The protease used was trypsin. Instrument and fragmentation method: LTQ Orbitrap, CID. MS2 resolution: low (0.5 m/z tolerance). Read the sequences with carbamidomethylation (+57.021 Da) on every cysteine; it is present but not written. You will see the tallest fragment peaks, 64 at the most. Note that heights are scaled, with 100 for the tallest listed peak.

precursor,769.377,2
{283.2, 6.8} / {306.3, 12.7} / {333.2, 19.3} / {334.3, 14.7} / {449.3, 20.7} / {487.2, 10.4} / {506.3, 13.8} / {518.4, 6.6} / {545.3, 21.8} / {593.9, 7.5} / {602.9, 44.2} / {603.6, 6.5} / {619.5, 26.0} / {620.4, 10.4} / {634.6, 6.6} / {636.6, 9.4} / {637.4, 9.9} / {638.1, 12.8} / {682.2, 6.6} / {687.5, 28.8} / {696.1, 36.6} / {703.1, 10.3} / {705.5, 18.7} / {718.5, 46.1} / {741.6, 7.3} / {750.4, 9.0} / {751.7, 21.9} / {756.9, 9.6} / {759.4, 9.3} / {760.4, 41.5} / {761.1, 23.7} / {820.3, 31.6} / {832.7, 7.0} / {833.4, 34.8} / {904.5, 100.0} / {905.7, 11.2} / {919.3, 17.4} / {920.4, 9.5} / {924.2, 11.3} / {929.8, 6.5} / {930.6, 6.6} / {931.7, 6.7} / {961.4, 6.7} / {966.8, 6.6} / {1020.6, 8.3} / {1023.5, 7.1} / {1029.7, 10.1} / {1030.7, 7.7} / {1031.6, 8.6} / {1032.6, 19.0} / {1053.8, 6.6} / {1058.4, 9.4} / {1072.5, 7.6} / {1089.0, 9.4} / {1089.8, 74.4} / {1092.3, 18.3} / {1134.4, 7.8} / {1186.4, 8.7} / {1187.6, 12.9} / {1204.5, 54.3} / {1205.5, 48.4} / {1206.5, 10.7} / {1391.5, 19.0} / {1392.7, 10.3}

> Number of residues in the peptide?
13 residues in total.

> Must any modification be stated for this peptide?
No, there is none to report.

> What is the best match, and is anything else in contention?
FWDGKADVTNAWK (confidence 99%)

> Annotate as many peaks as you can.
a2+ 306.3
y2+ 333.2
b3+ 449.3
b4+ 506.3
y4+ 518.4
y10++ 545.3
y11-H2O++ 593.9
y11++ 602.9
y5+ 619.5
y5+ iso1 620.4
b5+ 634.6
y12++ 696.1
b6+ 705.5
y6+ 718.5
prec-H2O++ 760.4
b7+ 820.3
y7+ 833.4
y8+ 904.5
b8+ 919.3
b8+ iso1 920.4
b9+ 1020.6
y9+ 1032.6
y10-NH3+ 1072.5
y10+ 1089.8
b10+ 1134.4
b11-H2O+ or y11-NH3+ 1187.6
y11+ 1204.5
b12+ 1391.5
b12+ iso1 1392.7

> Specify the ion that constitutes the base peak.
The signal at m/z 904.5 corresponds to y8+, namely the last 8 residues (ADVTNAWK), charge 1+.